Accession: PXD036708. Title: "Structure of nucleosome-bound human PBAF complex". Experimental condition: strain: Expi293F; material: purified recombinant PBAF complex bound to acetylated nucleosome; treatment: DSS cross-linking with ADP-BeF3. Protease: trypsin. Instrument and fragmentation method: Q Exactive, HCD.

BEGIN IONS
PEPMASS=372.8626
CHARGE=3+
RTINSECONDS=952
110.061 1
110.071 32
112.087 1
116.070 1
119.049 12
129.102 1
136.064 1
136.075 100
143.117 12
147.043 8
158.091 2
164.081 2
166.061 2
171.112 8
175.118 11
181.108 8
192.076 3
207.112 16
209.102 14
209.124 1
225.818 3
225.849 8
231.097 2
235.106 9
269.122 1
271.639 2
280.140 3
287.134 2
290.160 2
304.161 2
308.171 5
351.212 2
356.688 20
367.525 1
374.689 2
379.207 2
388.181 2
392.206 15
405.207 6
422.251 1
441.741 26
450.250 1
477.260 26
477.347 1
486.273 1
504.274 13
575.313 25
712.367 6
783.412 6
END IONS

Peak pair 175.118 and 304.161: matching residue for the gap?
The distance between the peaks is 129.043, which fits the residue mass of glutamate (E), 129.043.

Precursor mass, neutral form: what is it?
The expression (m/z − 1.00728) × 3 evaluates to 1115.566 Da.

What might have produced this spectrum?
YAVAHAVTER, probability 99%

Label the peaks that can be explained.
{"imm(H)": 110.071, "imm(R-NH3)": 112.087, "imm(Y)": 136.075, "internal AV-CO": 143.117, "y1-NH3": 158.091, "internal AV": 171.112, "y1": 175.118, "internal AH-CO": 181.108, "a2": 207.112, "internal AH": 209.102, "internal TE": 231.097, "b2": 235.106, "b5²⁺": 271.639, "internal AHA": 280.140, "y2-NH3": 287.134, "y2": 304.161, "internal VAH": 308.171, "b7²⁺": 356.688, "internal AVAH": 379.207, "y3-NH3": 388.181, "y7²⁺": 392.206, "b4": 405.207, "y8²⁺": 441.741, "y9²⁺": 477.260, "y4": 504.274, "y5": 575.313, "b7": 712.367, "y7": 783.412}

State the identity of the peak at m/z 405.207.
Ion b4 is the peak at m/z 405.207: the first 4 residues (YAVA), charge 1+.

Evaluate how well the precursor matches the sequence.
Referenced to the computed m/z of 372.8647, the error is -5.7 ppm.

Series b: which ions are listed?
b2, b4, b5 and b7.

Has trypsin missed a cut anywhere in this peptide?
No site was missed.